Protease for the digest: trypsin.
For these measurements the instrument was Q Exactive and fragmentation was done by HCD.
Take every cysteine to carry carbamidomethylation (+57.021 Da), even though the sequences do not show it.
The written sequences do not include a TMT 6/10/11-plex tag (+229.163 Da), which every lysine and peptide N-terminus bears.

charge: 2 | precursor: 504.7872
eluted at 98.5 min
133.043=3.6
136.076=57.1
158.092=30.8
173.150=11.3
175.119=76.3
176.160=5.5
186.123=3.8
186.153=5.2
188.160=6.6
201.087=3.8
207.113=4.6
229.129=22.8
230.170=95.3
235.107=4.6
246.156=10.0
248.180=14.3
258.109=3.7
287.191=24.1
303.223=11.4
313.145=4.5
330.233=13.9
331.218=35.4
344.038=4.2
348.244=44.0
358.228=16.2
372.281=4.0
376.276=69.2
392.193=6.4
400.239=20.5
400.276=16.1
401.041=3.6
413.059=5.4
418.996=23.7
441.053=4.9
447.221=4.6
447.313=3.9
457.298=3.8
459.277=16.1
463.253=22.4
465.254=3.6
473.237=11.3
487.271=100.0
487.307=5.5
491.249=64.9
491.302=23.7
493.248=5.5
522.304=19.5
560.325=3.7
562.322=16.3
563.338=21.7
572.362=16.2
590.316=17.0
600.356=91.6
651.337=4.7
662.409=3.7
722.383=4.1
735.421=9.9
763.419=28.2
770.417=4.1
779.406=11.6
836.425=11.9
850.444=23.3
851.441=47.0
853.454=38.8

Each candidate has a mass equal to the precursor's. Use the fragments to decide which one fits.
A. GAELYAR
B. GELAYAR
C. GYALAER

Candidate A, GAELYAR.

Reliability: firm
Labelled peaks:
487.271: b3
230.170: tag ion
600.356: b4
175.119: y1
136.076: imm(Y)
158.092: y1-NH3
763.419: b5
287.191: b1
229.129: y2-NH3
522.304: y4
358.228: b2
572.362: a4
459.277: a3
330.233: a2
246.156: y2
735.421: a5
392.193: y3-NH3
722.383: y6